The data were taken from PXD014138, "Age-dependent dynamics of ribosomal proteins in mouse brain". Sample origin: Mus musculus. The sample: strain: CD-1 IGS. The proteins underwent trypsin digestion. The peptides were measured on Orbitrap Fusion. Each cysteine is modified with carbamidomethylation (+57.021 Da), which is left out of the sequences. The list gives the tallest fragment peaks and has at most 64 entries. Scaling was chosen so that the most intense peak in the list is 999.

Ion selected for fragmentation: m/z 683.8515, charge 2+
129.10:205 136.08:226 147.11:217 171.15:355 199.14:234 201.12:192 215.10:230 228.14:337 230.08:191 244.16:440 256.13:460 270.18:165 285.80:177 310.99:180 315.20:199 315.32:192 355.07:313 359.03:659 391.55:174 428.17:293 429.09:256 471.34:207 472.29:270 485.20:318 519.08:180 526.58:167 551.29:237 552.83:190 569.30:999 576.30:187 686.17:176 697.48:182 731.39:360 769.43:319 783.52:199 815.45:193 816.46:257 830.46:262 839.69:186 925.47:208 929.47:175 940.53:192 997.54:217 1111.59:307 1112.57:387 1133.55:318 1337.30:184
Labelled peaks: 129.10 (y1-H2O), 147.11 (y1), 228.14 (a3), 230.08 (int DGG), 256.13 (b3), 428.17 (b5), 485.20 (b6), 551.29 (y5-H2O), 569.30 (y5), 769.43 (y7), 1111.59 (y11)
Peptide: [+27.9949]-GAVDGGLSIPHSTK - very low
Observed mass: 1365.688 Da